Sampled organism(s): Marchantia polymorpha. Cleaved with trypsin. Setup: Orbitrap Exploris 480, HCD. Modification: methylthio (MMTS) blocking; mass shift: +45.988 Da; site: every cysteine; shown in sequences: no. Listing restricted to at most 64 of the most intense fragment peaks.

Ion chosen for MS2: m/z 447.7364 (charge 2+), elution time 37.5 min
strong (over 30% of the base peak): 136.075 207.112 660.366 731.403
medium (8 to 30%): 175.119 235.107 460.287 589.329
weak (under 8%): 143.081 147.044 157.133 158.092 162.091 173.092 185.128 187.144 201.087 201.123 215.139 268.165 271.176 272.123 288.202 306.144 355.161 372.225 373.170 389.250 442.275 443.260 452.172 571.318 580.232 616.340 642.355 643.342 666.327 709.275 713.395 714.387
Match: YAAEATLR 0.99
Modifications: none | Formula: C39H63N11O13 | Error: -2.7 ppm | Explained intensity: 95% | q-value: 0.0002 | Peptide ends: one end was not made by the enzyme | Residues whose order the peaks leave open: none
Matched peaks: imm(Y) (136.075), y6 (660.366), a2 (207.112), y7 (731.403), b2 (235.107), y4 (460.287), y5 (589.329), y1 (175.119), internal AE (201.087), y3 (389.250), b3 (306.144), internal AT (173.092), y2-17 (271.176), y5-18 (571.318), y1-17 (158.092), internal AAE (272.123), internal AA (143.081), y6-18 (642.355), y3-17 (372.225), internal TL (215.139), y2 (288.202), y4-17 (443.260), y6-17 (643.342), internal AEAT (373.170), y4-18 (442.275), internal TL-28 (187.144), y7-18 (713.395)